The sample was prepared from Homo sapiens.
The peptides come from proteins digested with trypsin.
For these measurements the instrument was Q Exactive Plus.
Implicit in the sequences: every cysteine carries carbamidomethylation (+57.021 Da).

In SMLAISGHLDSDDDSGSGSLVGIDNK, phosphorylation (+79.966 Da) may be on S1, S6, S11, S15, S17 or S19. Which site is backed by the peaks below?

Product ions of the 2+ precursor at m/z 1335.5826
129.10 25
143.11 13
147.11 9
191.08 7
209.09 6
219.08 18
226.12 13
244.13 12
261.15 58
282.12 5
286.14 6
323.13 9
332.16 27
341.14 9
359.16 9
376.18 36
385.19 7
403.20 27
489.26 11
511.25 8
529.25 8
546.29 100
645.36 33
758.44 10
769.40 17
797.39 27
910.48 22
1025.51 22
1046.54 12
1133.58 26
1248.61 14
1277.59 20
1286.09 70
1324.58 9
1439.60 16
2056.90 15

The fragment evidence, y12 at 1133.58 and y13 at 1248.61, agrees with S11 but not with S15. S11 fits b8 at 797.39, b9 at 910.48 and b10 at 1025.51; the alternative, S6, fails to. The evidence from y11 at 1046.54, y12 at 1133.58 and y13 at 1248.61 fits S11 and not S17. The site is S11, that is, SMLAISGHLDS(+79.97)DDDSGSGSLVGIDNK.

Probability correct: 0.99
Annotated peaks: 546.29 = y5; 261.15 = y2; 376.18 = y3; 645.36 = y6; 797.39 = b8; 332.16 = b3; 403.20 = b4; 1133.58 = y12; 129.10 = y1-18; 1025.51 = b10; 910.48 = b9; 219.08 = b2; 769.40 = a8; 1439.60 = b14-98; 2056.90 = y21-98; 1248.61 = y13; 1046.54 = y11; 244.13 = y2-17; 489.26 = y4; 758.44 = y7; 147.11 = y1; 1324.58 = b13-98; 359.16 = y3-17; 385.19 = b4-18; 191.08 = a2; 286.14 = int GID; 282.12 = int SGH